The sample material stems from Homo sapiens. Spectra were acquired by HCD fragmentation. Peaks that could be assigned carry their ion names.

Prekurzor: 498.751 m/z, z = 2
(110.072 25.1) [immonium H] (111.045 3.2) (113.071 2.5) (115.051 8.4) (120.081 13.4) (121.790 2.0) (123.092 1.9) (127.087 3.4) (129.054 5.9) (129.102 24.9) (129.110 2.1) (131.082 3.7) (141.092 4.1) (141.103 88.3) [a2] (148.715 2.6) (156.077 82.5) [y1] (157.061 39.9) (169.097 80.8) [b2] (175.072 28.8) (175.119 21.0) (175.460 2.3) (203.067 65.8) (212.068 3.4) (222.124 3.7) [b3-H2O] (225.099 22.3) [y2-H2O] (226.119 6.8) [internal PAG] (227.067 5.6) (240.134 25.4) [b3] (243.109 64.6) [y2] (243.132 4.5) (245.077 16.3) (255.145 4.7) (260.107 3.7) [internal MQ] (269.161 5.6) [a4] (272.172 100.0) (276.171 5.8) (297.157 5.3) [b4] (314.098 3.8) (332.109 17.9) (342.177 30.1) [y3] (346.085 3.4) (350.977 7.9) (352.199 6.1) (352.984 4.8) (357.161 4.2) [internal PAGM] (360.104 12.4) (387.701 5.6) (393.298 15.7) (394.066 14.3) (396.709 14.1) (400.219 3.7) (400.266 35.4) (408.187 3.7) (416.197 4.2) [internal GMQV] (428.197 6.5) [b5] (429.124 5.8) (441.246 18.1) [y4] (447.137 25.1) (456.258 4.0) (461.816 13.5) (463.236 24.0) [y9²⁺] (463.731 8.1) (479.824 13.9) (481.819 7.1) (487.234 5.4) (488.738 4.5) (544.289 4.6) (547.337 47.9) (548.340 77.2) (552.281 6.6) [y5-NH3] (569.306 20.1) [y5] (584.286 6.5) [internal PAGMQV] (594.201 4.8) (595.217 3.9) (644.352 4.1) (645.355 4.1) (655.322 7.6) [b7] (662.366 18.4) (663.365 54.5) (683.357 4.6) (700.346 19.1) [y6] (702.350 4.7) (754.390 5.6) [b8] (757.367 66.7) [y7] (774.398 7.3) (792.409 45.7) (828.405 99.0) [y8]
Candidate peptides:
1) APAGMQVVSH, 0.99
Mods: none
Formula: C42H69N13O13S
Calculated mass: 995.4859 Da
Cleavages seen: 9 of 9
Source protein: Chondroitin sulfate glucuronyltransferase (CHPF2, Q9P2E5)
Location: 142-151
Neutral mass: 995.487 Da
Residues whose order the peaks leave open: none
Looks chimeric with: SDEDFKPR, 2+, precursor 497.24. Ions: 175.119 = y1, 203.067 = b2, 272.172 = y2, 332.109 = b3, 400.266 = y3, 447.137 = b4, 547.337 = y4, 594.201 = b5, 662.366 = y5